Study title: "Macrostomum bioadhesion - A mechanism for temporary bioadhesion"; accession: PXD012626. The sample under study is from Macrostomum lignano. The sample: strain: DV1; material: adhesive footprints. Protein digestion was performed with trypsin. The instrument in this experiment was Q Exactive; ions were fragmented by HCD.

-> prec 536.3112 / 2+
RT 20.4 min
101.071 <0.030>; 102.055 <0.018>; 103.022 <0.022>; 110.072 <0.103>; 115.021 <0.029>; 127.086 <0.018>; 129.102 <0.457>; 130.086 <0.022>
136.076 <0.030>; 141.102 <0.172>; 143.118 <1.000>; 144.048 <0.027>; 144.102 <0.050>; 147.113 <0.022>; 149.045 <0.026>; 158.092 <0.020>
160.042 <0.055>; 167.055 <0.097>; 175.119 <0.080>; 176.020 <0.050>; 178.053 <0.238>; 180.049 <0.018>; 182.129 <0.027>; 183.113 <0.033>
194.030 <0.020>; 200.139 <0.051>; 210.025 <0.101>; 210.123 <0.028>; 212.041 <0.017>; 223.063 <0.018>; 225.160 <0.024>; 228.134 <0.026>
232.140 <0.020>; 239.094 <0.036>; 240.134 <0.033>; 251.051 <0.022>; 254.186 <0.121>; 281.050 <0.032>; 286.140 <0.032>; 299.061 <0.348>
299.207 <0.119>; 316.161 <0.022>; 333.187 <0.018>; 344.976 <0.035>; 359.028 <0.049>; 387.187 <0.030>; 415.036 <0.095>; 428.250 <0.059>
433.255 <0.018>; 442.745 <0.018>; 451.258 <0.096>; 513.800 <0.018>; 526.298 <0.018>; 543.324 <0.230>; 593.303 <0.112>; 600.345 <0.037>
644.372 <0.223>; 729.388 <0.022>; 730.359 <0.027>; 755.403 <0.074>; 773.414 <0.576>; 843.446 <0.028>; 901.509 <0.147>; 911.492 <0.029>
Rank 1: [Carbamidomethyl]-LKETPITGR
Confidence: 85%
Other possibilities: something else, probability 15%
Formula: C46H82N14O15
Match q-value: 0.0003
Neutral mass: 1070.608 Da
Fragment annotation: 143.118 [a(1)]; 773.414 [y(7)]; 543.324 [y(5)]; 644.372 [y(6)]; 901.509 [y(8)]; 299.207 [b(2)]; 451.258 [y(8)++]; 175.119 [y(1)]; 755.403 [y(7)-H2O]; 428.250 [b(3)]; 316.161 [y(3)-NH3]; 158.092 [y(1)-NH3]; 232.140 [y(2)]; 333.187 [y(3)]; 102.055 [Imm-E]; 526.298 [y(5)-NH3]; 442.745 [y(8)-NH3++]